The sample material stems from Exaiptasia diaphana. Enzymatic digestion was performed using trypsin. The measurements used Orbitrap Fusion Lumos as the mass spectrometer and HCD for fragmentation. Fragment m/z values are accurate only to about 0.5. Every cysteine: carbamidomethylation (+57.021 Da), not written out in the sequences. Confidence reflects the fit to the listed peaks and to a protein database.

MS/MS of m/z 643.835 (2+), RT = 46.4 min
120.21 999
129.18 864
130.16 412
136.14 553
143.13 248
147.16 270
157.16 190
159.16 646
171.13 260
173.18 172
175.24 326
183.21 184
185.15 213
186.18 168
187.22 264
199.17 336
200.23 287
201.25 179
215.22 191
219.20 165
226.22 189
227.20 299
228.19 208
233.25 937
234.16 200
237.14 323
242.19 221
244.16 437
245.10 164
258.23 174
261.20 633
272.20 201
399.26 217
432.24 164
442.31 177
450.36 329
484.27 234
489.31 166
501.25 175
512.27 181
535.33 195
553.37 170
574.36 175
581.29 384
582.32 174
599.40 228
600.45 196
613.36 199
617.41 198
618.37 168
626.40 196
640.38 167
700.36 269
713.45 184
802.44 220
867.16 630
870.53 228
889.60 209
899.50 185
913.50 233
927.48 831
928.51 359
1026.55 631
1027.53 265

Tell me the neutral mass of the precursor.
1285.655 Da, from (m/z − 1.00728) × 2.

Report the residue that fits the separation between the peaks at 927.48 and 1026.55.
The match is valine (V): gap 99.07, residue mass 99.07.

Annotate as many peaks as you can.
{"147.16": "y1", "234.16": "y2", "450.36": "y4", "613.36": "y5", "700.36": "y6", "870.53": "y8", "927.48": "y9", "1026.55": "y10", "261.20": "b2", "129.18": "y1-H2O", "432.24": "y4-H2O", "399.26": "b4-H2O", "233.25": "a2", "120.21": "imm F", "136.14": "imm Y", "928.51": "y9+i", "1027.53": "y10+i"}

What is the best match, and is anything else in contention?
LFVGGLSYDTSK, very high

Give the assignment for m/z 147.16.
The annotation at m/z 147.16 is y1, which stands for the last residue (K), charge 1+.

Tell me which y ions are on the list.
y1, y2, y4, y5, y6, y8, y9 and y10.